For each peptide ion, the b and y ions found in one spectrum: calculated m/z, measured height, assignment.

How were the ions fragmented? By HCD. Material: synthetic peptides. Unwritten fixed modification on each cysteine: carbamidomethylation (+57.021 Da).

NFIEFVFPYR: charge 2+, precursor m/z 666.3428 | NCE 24
Mz 957.483 Int 100 y7
Mz 1070.567 Int 69 y8
Mz 582.303 Int 54 y4
Mz 262.119 Int 52 b2
Mz 828.440 Int 51 y6
Mz 375.203 Int 45 b3
Mz 681.372 Int 24 y5
Mz 435.235 Int 23 y3
Mz 504.245 Int 17 b4
Mz 651.314 Int 9 b5
Mz 750.382 Int 6 b6
Mz 175.119 Int 4 y1
Mz 535.787 Int 3 y8^2
Mz 897.451 Int 3 b7

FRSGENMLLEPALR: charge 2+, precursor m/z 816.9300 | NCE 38
Mz 456.293 Int 100 y4
Mz 175.119 Int 85 y1
Mz 1177.567 Int 38 b10
Mz 1329.683 Int 24 y12
Mz 698.420 Int 18 y6
Mz 822.356 Int 18 b7
Mz 935.440 Int 18 b8
Mz 811.504 Int 15 y7
Mz 1056.587 Int 15 y9
Mz 577.273 Int 11 b5
Mz 585.336 Int 11 y5
Mz 691.316 Int 11 b6
Mz 942.544 Int 10 y8
Mz 1048.524 Int 10 b9
Mz 304.177 Int 9 b2
Mz 1242.651 Int 9 y11
Mz 288.203 Int 6 y2
Mz 1345.657 Int 6 b12
Mz 1458.741 Int 6 b13
Mz 743.396 Int 5 y13^2
Mz 411.682 Int 4 b7^2
Mz 468.224 Int 4 b8^2
Mz 391.209 Int 3 b3
Mz 1185.630 Int 3 y10
Mz 524.766 Int 2 b9^2
Mz 448.230 Int 1 b4

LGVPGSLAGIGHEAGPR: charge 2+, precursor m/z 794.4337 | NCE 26
Mz 659.847 Int 100 y14^2
Mz 723.353 Int 6 y7
Mz 893.459 Int 6 y9
Mz 964.496 Int 6 y10
Mz 1318.686 Int 6 y14
Mz 709.381 Int 4 y15^2

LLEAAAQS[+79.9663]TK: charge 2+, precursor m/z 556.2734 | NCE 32
Mz 227.175 Int 100 b2
Mz 756.329 Int 61 y7
Mz 885.371 Int 54 y8
Mz 685.292 Int 42 y6
Mz 614.255 Int 36 y5
Mz 356.218 Int 23 b3
Mz 415.159 Int 15 y3
Mz 998.455 Int 14 y9
Mz 147.113 Int 9 y1
Mz 248.160 Int 9 y2
Mz 543.217 Int 6 y4
Mz 307.631 Int 2 y5^2
Mz 378.668 Int 1 y7^2

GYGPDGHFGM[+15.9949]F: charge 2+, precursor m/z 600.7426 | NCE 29
Mz 980.393 Int 100 y9
Mz 490.700 Int 71 y9^2
Mz 462.189 Int 70 y8^2
Mz 221.092 Int 49 b2
Mz 923.372 Int 36 y8
Mz 826.319 Int 26 y7
Mz 166.086 Int 20 y1
Mz 711.292 Int 18 y6
Mz 278.114 Int 17 b3
Mz 313.122 Int 10 y2
Mz 517.212 Int 9 y4
Mz 572.232 Int 9 y10^2
Mz 370.143 Int 6 y3
Mz 1035.399 Int 5 b10
Mz 654.270 Int 3 y5
Mz 684.274 Int 3 b7
Mz 888.363 Int 3 b9
Mz 490.193 Int 2 b5
Mz 518.203 Int 2 b10^2
Mz 831.342 Int 2 b8

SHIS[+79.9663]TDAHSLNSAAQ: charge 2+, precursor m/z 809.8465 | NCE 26
Mz 736.812 Int 100 b14^2
Mz 701.293 Int 43 b13^2
Mz 225.098 Int 37 b2
Mz 218.114 Int 27 y2
Mz 147.076 Int 23 y1
Mz 665.775 Int 21 b12^2
Mz 338.182 Int 15 b3
Mz 622.259 Int 14 b11^2
Mz 1243.510 Int 12 b11
Mz 929.351 Int 11 b8
Mz 1281.511 Int 11 y12
Mz 490.226 Int 10 y5
Mz 721.255 Int 9 b6
Mz 898.438 Int 9 y9
Mz 376.183 Int 8 y4
Mz 827.401 Int 8 y8
Mz 1013.465 Int 7 y10
Mz 1129.467 Int 7 b10
Mz 289.151 Int 6 y3
Mz 690.342 Int 6 y7
Mz 1401.579 Int 6 b13
Mz 1472.617 Int 6 b14
Mz 1114.512 Int 5 y11
Mz 1394.595 Int 5 y13
Mz 505.181 Int 3 b4
Mz 603.310 Int 3 y6
Mz 766.331 Int 3 y14^2
Mz 565.237 Int 2 b10^2
Mz 1330.542 Int 2 b12

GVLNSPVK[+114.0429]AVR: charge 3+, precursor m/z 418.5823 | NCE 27
Mz 392.245 Int 100 y6^2
Mz 783.484 Int 97 y6
Mz 870.516 Int 66 y7
Mz 435.761 Int 59 y7^2
Mz 157.097 Int 41 b2
Mz 587.362 Int 39 y4
Mz 345.224 Int 38 y3
Mz 549.325 Int 37 y9^2
Mz 492.783 Int 24 y8^2
Mz 175.119 Int 18 y1
Mz 540.314 Int 17 b10^2
Mz 686.431 Int 15 y5
Mz 294.185 Int 13 y4^2
Mz 274.187 Int 11 y2
Mz 984.559 Int 9 y8
Mz 270.181 Int 5 b3
Mz 343.719 Int 5 y5^2
Mz 471.256 Int 5 b5
Mz 667.377 Int 3 b7

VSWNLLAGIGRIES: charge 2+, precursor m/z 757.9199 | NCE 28
Mz 802.442 Int 100 y8
Mz 731.405 Int 88 y7
Mz 915.526 Int 72 y9
Mz 561.299 Int 47 y5
Mz 600.314 Int 21 b5
Mz 1142.653 Int 18 y11
Mz 1028.610 Int 17 y10
Mz 487.230 Int 13 b4
Mz 674.383 Int 13 y6
Mz 713.398 Int 12 b6
Mz 584.335 Int 11 b11^2
Mz 784.435 Int 9 b7
Mz 504.278 Int 8 y4
Mz 664.870 Int 6 y12^2
Mz 705.399 Int 6 b13^2
Mz 1167.663 Int 6 b11
Mz 1280.747 Int 5 b12
Mz 187.108 Int 4 b2
Mz 235.092 Int 4 y2
Mz 841.457 Int 4 b8
Mz 348.177 Int 3 y3
Mz 1328.732 Int 3 y12
Mz 1415.764 Int 3 y13
Mz 373.187 Int 2 b3
Mz 640.877 Int 2 b12^2
Mz 954.541 Int 2 b9

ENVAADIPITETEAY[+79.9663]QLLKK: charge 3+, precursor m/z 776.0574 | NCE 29
Mz 807.413 Int 100 y13^2
Mz 244.093 Int 30 b2
Mz 956.987 Int 26 y16^2
Mz 992.506 Int 25 y17^2
Mz 863.955 Int 16 y14^2
Mz 921.468 Int 15 y15^2
Mz 1613.819 Int 15 y13
Mz 343.161 Int 10 b3
Mz 1403.682 Int 10 y11
Mz 702.345 Int 8 y11^2
Mz 1173.592 Int 6 y9
Mz 943.501 Int 5 y7
Mz 1042.040 Int 5 y18^2
Mz 872.464 Int 4 y6
Mz 1302.634 Int 4 y10
Mz 147.113 Int 2 y1
Mz 275.208 Int 2 y2
Mz 414.198 Int 2 b4
Mz 485.235 Int 2 b5
Mz 587.299 Int 2 y9^2
Mz 629.434 Int 2 y5
Mz 1072.544 Int 2 y8
Mz 600.262 Int 1 b6

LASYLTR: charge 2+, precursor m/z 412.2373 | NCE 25
Mz 639.346 Int 100 y5
Mz 185.128 Int 36 b2
Mz 710.383 Int 33 y6
Mz 389.251 Int 18 y3
Mz 552.314 Int 13 y4
Mz 276.167 Int 6 y2
Mz 272.160 Int 4 b3
Mz 175.119 Int 3 y1
Mz 320.177 Int 2 y5^2

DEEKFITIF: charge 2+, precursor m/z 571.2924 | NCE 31
Mz 166.086 Int 100 y1
Mz 863.415 Int 43 b7
Mz 762.367 Int 22 b6
Mz 279.170 Int 20 y2
Mz 649.283 Int 15 b5
Mz 245.077 Int 14 b2
Mz 502.214 Int 9 b4
Mz 374.119 Int 8 b3
Mz 976.499 Int 7 b8
Mz 432.211 Int 4 b7^2
Mz 897.508 Int 4 y7
Mz 768.465 Int 3 y6

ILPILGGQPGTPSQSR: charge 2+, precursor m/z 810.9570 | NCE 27
Mz 697.873 Int 100 y14^2
Mz 829.416 Int 53 y8
Mz 1071.518 Int 28 y11
Mz 324.228 Int 17 b3
Mz 574.294 Int 14 y5
Mz 1184.602 Int 13 y12
Mz 437.312 Int 11 b4
Mz 792.498 Int 9 b8
Mz 1014.496 Int 8 y10
Mz 227.175 Int 6 b2
Mz 550.396 Int 6 b5
Mz 1394.739 Int 6 y14
Mz 592.805 Int 5 y12^2
Mz 754.415 Int 4 y15^2
Mz 607.418 Int 3 b6
Mz 957.475 Int 3 y9
Mz 664.439 Int 2 b7
Mz 732.363 Int 2 y7
Mz 1297.686 Int 2 y13
Mz 262.151 Int 1 y2
Mz 675.342 Int 1 y6
Mz 1047.620 Int 1 b11

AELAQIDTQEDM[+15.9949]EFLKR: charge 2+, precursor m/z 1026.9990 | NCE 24
Mz 926.959 Int 100 y15^2
Mz 1427.647 Int 100 y11
Mz 175.119 Int 50 y1
Mz 314.171 Int 50 b3
Mz 513.267 Int 50 b5
Mz 626.351 Int 50 b6
Mz 839.444 Int 50 y6
Mz 870.417 Int 50 y14^2
Mz 1312.620 Int 50 y10

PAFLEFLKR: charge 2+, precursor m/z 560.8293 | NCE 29
Mz 952.561 Int 100 y7
Mz 169.097 Int 76 b2
Mz 692.409 Int 60 y5
Mz 805.493 Int 57 y6
Mz 1023.599 Int 48 y8
Mz 316.166 Int 45 b3
Mz 476.784 Int 41 y7^2
Mz 512.303 Int 32 y8^2
Mz 563.366 Int 29 y4
Mz 175.119 Int 20 y1
Mz 429.250 Int 7 b4
Mz 416.298 Int 6 y3
Mz 558.292 Int 6 b5